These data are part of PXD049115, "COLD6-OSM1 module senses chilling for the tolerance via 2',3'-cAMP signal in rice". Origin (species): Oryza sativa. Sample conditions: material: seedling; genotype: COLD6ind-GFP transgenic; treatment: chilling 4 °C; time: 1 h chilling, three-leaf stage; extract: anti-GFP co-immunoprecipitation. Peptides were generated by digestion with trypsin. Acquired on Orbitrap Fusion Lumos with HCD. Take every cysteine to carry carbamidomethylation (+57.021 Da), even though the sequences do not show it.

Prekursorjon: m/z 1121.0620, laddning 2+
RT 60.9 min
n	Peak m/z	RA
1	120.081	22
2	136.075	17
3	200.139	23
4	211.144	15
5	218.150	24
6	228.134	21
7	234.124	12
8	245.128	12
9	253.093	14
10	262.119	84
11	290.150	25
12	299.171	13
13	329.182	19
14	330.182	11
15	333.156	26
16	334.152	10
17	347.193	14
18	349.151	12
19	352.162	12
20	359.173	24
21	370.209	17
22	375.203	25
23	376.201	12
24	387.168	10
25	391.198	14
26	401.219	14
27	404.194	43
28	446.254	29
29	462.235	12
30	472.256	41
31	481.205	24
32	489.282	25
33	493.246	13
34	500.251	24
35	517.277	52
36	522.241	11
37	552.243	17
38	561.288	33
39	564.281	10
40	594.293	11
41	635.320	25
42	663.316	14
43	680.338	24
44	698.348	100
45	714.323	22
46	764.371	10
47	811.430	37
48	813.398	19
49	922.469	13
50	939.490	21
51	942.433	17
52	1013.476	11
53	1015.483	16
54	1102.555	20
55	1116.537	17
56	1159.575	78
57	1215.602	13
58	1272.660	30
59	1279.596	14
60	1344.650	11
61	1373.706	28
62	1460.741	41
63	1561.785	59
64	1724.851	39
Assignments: 218.150 [y2], 347.193 [y3], 561.288 [y5], 698.348 [y6], 811.430 [y7], 939.490 [y8], 1102.555 [y9], 1159.575 [y10], 1272.660 [y11], 1373.706 [y12], 1460.741 [y13], 1561.785 [y14], 1724.851 [y15], 290.150 [b3], 404.194 [b4], 517.277 [b5], 680.338 [b6], 200.139 [y2-H2O], 329.182 [y3-H2O], 922.469 [y8-NH3], 387.168 [b4-NH3], 500.251 [b5-NH3], 663.316 [b6-NH3], 376.201 [a4], 489.282 [a5], 228.134 [internal NL], 234.124 [internal FN-CO], 253.093 [internal HD], 262.119 [internal FN], 333.156 [internal AFN], 349.151 [internal GYQ], 352.162 [internal HDV], 375.203 [internal FNL], 391.198 [internal NLY], 462.235 [internal LGYQ], 481.205 [internal HDVE], 120.081 [F immonium], 136.075 [Y immonium]
Assignment: AAFNLYTSTLGYQIHDVEAK (prob. 99%)
Mods: none
Precursor mass error: -0.8 ppm
Explained intensity: 72%
Backbone bonds with an ion: 15 of 19
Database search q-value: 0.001
Precursor neutral mass: 2240.109 Da
Order not shown by the fragments: A1-F3, D16-V17, A19-K20